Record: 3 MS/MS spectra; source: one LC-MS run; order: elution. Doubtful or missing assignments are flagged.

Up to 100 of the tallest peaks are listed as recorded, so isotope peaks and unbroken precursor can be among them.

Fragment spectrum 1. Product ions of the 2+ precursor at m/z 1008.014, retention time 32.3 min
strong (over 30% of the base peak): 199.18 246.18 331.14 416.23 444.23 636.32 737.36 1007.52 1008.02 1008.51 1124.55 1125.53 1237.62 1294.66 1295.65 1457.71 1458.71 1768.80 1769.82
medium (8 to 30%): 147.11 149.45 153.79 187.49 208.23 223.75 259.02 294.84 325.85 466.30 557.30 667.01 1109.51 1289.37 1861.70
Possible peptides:
* ILGC(cam)IYGLGSKDTTSSDVK picked at isotope +1 - 99%
Chemical formula: C86H144N22O31S
Calculated mass: 2013.0089 Da
Backbone bonds with an ion: 9 of 18
Protein's organism: Pseudoramibacter alactolyticus
Ions assigned:
mz,ion
147.11,y1
199.18,a2
246.18,y2
331.14,int LGC(cam)
416.23,a4
444.23,b4
557.30,b5
636.32,y6
737.36,y7
1124.55,y11
1237.62,y12
1294.66,y13
1295.65,y13 13C
1457.71,y14
1458.71,y14 13C
1769.82,y17-H2O

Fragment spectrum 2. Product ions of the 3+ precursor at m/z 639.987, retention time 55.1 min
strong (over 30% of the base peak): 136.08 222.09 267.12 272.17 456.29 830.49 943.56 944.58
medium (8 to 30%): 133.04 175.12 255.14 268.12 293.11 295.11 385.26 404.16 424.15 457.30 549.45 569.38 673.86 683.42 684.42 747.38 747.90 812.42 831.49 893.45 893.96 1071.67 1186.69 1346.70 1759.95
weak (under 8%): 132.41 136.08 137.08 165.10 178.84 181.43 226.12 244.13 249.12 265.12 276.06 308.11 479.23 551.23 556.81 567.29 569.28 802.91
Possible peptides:
* MYEFC(cam)DKLFNIALPR picked at isotope +1 - 99%
Chemical formula: C88H133N21O23S2
Calculated mass: 1915.9325 Da
Backbone bonds with an ion: 14 of 14
Protein's organism: Pseudoramibacter alactolyticus
Ions assigned:
mz,ion
133.04,immonium C(cam)
136.08,immonium Y
137.08,immonium Y 13C
175.12,y1
244.13,int DK
255.14,y2-NH3
265.12,int YE-CO
267.12,a2
268.12,a2 13C
272.17,y2
276.06,int C(cam)D
293.11,int YE
295.11,b2
308.11,int FC(cam)
385.26,y3
404.16,int C(cam)DK
424.15,b3
456.29,y4
457.30,y4 13C
551.23,int FC(cam)DK
569.38,y5
673.86,y11++
683.42,y6
684.42,y6 13C
802.91,y13-H2O++
830.49,y7
831.49,y7 13C
893.45,y14++
893.96,y14++ 13C
943.56,y8
1071.67,y9
1186.69,y10
1346.70,y11

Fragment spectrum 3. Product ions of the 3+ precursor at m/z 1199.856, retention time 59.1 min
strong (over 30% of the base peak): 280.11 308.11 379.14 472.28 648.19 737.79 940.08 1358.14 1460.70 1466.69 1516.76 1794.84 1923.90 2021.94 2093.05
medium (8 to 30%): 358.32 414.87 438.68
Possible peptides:
* C(cam)FASDTAMEC(cam)TTEAVQMFGGYGYIRDYPVEK picked at isotope +1 - 55%
Ions assigned:
mz,ion
280.11,a2
308.11,b2
379.14,b3
472.28,y4
1516.76,y13
1794.84,y15
2021.94,y17
2093.05,y18

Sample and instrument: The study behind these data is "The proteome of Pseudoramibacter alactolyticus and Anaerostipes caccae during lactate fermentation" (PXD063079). The study covers Anaerostipes caccae and Pseudoramibacter alactolyticus. Digestion: trypsin. How were the spectra acquired? On Q Exactive, using HCD.